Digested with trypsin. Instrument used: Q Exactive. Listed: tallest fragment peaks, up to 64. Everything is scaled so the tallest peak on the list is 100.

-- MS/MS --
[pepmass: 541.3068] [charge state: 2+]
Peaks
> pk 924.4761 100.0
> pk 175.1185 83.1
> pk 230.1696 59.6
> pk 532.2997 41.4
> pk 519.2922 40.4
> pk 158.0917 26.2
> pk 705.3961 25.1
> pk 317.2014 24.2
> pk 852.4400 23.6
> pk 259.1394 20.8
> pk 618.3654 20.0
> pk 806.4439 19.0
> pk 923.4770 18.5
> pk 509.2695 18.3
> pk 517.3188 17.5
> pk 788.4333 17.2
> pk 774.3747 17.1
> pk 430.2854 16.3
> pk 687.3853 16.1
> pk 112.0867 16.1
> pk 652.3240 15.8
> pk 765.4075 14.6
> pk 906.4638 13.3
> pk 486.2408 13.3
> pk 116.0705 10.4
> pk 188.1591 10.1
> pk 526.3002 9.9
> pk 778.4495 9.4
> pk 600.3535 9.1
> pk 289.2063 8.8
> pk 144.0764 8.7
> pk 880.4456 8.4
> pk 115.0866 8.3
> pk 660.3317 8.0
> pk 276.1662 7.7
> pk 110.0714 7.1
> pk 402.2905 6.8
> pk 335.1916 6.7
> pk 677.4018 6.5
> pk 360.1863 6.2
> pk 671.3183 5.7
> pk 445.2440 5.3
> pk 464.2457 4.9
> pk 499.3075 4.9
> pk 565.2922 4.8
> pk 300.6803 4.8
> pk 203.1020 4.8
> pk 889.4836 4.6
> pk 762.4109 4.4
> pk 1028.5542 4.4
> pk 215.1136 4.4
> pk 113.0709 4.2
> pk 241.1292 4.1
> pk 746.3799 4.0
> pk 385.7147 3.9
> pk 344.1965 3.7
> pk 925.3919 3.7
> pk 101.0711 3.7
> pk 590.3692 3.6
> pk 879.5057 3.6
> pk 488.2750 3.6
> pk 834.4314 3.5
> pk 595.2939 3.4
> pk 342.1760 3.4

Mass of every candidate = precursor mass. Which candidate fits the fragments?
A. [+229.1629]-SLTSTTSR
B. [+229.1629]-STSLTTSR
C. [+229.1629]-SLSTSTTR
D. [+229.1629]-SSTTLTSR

C ([+229.1629]-SLSTSTTR). b and y ions matched in the spectrum: 7 for A, 5 for B, 12 for C and 3 for D.

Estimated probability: 0.99
Assignments: [(175.1185, "y_1"), (230.1696, "intact tag"), (532.2997, "parent-H2O^2+"), (158.0917, "y_1-NH3"), (705.3961, "b_5"), (317.2014, "b_1"), (259.1394, "y_2-NH3"), (618.3654, "b_4"), (806.4439, "b_6"), (517.3188, "b_3"), (788.4333, "b_6-H2O"), (430.2854, "b_2"), (687.3853, "b_5-H2O"), (112.0867, "R-NH3 immonium"), (652.3240, "y_6"), (765.4075, "y_7"), (778.4495, "a_6"), (600.3535, "b_4-H2O"), (289.2063, "a_1"), (276.1662, "y_2"), (402.2905, "a_2"), (677.4018, "a_5"), (360.1863, "y_3-NH3"), (464.2457, "y_4"), (499.3075, "b_3-H2O"), (565.2922, "y_5"), (203.1020, "int. TT"), (889.4836, "b_7-H2O"), (590.3692, "a_4")]